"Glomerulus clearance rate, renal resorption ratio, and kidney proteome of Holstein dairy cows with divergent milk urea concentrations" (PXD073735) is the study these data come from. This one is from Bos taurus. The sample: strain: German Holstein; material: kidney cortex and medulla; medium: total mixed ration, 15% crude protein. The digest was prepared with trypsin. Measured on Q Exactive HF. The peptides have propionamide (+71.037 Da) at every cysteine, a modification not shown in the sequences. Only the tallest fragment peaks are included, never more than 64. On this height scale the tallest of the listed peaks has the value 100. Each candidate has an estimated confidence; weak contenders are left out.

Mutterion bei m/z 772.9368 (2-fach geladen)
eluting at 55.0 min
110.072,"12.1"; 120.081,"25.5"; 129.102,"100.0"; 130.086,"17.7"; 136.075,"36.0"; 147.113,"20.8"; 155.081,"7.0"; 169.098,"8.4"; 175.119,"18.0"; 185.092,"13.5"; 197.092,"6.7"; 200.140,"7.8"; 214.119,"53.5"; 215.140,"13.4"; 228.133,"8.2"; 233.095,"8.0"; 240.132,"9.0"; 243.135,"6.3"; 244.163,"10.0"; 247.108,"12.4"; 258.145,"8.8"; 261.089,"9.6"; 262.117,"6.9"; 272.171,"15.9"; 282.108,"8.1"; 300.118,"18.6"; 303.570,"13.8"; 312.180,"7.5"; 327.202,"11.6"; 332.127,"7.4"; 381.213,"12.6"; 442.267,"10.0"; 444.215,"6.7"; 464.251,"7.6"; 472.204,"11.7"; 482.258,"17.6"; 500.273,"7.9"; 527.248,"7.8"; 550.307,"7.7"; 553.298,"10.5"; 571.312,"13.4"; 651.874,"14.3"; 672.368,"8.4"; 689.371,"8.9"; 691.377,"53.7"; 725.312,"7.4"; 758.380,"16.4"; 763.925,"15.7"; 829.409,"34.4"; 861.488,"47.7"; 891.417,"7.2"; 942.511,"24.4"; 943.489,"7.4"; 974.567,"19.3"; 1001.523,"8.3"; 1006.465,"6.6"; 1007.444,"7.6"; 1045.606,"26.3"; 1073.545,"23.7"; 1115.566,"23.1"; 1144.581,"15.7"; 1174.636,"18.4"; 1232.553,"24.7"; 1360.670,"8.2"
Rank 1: ELKEALGLPAAASFK [almost certain]
Mods: none; Calculated mass: 1543.8610 Da; Precursor mass error: -1.3 ppm; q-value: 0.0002; Taxon: Bos taurus; Order not shown by the fragments: E1-L2, G7-L8, P9-A12, S13-F14
Fragment matches: 129.102 [y1-H2O+], 691.377 [y7+], 214.119 [internal AAA], 861.488 [y9+], 1045.606 [y11+], 120.081 [immonium F], 147.113 [y1+], 974.567 [y10+], 1174.636 [y12+], 130.086 [y1-NH3+], 482.258 [b4-H2O+], 763.925 [precursor-H2O++], 651.874 [y13++], 215.140 [a2+], 571.312 [b5+], 381.213 [y3+], 553.298 [b5-H2O+], 442.267 [internal LKEA], 240.132 [internal PAA], 500.273 [b4+], 243.135 [b2+]